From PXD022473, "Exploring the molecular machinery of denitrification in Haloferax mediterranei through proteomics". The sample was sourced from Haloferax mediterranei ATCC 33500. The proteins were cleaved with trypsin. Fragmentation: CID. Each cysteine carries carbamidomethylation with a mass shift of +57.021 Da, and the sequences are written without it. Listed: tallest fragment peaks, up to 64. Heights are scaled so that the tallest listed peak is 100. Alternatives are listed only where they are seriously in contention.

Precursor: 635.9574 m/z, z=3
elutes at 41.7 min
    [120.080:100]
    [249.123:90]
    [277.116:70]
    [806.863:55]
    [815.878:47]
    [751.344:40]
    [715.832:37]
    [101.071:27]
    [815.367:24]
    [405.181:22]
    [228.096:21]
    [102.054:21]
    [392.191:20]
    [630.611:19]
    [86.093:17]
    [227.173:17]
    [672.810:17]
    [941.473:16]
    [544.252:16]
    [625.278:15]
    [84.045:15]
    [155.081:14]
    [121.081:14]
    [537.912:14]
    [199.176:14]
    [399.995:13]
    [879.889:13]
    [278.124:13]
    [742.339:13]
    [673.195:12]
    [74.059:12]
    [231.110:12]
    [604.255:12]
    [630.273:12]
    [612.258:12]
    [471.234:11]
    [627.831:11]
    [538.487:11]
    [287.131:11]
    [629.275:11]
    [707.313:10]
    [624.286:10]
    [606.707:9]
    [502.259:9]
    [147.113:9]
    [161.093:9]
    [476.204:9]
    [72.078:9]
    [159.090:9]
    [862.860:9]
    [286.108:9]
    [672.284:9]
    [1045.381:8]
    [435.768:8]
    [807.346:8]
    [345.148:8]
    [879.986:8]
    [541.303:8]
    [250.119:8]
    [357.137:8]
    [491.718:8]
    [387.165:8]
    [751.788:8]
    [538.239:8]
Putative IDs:
1) FEQASSEWGTHEQLEK (probable, 90%)
Backbone bonds with an ion: 6 of 15; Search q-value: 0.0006; Protein match: Cytochrome Fbr (hcpG, I3R3Y9); Residues: 97-112; Precursor neutral mass: 1904.850 Da
Labelled peaks: y1^2 = 74.059, Imm-E-H2O = 84.045, Imm-L/I = 86.093, Imm-Q = 101.071, Imm-E = 102.054, Imm-F = 120.080, y1 = 147.113, Imm-W = 159.090, a2 = 249.123, b2 = 277.116, internal QAS = 287.131, b3-H2O = 387.165, b3 = 405.181, y8^2 = 471.234, b4 = 476.204, precursor-NH3^3 = 630.273, precursor-NH3^3 M+1 = 630.611, y12-NH3^2 = 707.313, y12^2 = 715.832, y13-H2O^2 = 742.339, y13^2 = 751.344, b14-H2O^2 = 806.863, b14-NH3^2 = 807.346, y14^2 = 815.367, y15^2 = 879.889, y8 = 941.473